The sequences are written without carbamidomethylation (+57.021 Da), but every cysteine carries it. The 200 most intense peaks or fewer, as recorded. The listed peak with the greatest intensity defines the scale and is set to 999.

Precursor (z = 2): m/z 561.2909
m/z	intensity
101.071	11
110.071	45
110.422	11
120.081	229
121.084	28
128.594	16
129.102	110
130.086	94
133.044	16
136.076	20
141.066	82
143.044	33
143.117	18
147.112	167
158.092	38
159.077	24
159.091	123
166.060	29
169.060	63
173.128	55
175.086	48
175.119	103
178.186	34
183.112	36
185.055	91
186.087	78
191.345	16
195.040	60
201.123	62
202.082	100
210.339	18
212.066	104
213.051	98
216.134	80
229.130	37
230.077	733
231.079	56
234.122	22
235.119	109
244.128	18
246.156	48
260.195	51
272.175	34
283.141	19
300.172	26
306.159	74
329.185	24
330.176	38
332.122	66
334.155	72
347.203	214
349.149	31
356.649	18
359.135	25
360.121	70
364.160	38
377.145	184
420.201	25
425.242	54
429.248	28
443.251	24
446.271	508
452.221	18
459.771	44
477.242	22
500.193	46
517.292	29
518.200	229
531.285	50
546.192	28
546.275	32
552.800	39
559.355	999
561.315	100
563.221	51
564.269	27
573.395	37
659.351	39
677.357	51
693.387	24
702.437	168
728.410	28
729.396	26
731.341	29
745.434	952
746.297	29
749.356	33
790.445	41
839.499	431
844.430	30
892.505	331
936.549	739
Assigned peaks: [(120.081, "imm F"), (121.084, "imm F isotope"), (158.092, "y1-NH3+"), (159.091, "imm W"), (173.128, "int VT-CO"), (175.119, "y1+"), (183.112, "int VT-H2O"), (201.123, "int VT"), (202.082, "a2+"), (212.066, "b2-H2O+"), (213.051, "b2-NH3+"), (229.130, "y2-NH3+"), (230.077, "b2+"), (231.079, "b2+ isotope"), (246.156, "y2+"), (272.175, "int WL-CO"), (300.172, "int WL"), (306.159, "int FW-CO"), (330.176, "y3-NH3+"), (334.155, "int FW"), (347.203, "y3+"), (349.149, "a3+"), (359.135, "b3-H2O+"), (360.121, "b3-NH3+"), (377.145, "b3+"), (429.248, "y4-NH3+"), (446.271, "y4+"), (546.192, "b4-NH3+"), (559.355, "y5+"), (563.221, "b4+"), (728.410, "y6-NH3+"), (745.434, "y6+"), (892.505, "y7+")]
Call: DNFWLVTAR
Est. probability: 99%
Alternatives: none
Formula: C52H76N14O14 | Error: +0.6 ppm | Explained intensity: 58% | Order not shown by the fragments: D1-N2

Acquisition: The proteins were cleaved with trypsin. Acquired on Orbitrap Fusion Lumos.